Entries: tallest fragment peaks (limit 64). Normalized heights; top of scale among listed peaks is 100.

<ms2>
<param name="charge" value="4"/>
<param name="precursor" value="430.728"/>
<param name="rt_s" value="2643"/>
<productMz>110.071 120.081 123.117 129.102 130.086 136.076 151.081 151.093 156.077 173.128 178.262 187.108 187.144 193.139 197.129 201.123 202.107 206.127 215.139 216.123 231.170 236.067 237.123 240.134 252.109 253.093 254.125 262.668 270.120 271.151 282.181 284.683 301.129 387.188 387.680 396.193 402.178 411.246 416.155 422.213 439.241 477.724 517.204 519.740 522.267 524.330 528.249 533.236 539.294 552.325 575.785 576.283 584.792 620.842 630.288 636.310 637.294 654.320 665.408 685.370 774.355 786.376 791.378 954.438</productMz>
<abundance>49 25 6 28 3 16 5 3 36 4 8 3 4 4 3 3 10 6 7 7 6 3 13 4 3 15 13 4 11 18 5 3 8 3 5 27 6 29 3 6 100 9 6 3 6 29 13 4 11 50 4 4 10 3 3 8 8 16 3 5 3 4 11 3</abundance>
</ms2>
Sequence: NRPAILTYHDVGLNH
Certainty: 0.99
Runners-up: none
Modifications: none
Backbone bonds with an ion: 10 of 14
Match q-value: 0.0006
Protein's organism: Homo sapiens
Neutral mass: 1718.883 Da
Peaks accounted for: b4 at 439.241, b5 at 552.325, imm(H) at 110.071, y1 at 156.077, a4 at 411.246, a5 at 524.330, y7^2+ at 396.193, b2 at 271.151, y6 at 654.320, imm(Y) at 136.076, y2-NH3 at 253.093, b2-NH3 at 254.125, y9^2+ at 528.249, y2 at 270.120, y5 at 539.294, y7 at 791.378, y10^2+ at 584.792, y8^2+ at 477.724, y6-H2O at 636.310, y6-NH3 at 637.294, int YH at 301.129, int LT at 215.139, int TYHD at 517.204, y5-NH3 at 522.267, b4-NH3 at 422.213, int TYH at 402.178, int PAI at 282.181, y7-NH3^2+ at 387.680, y10-NH3^2+ at 576.283, int LT-CO at 187.144, y10-H2O^2+ at 575.785, y8 at 954.438, y2-H2O at 252.109, y7-H2O^2+ at 387.188, int YHD at 416.155, int LT-H2O at 197.129, y7-NH3 at 774.355, y9-NH3^2+ at 519.740, b6 at 665.408

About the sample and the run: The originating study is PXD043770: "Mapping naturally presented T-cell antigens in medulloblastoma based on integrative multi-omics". The sample under study is from Homo sapiens. Sample details: material: brain tumor tissue; clinical group: medulloblastoma; extract: HLA class II immunoprecipitation (Tü39 and L243). Protease digestion: not performed. Recorded with HCD fragmentation (instrument: Orbitrap Fusion Lumos).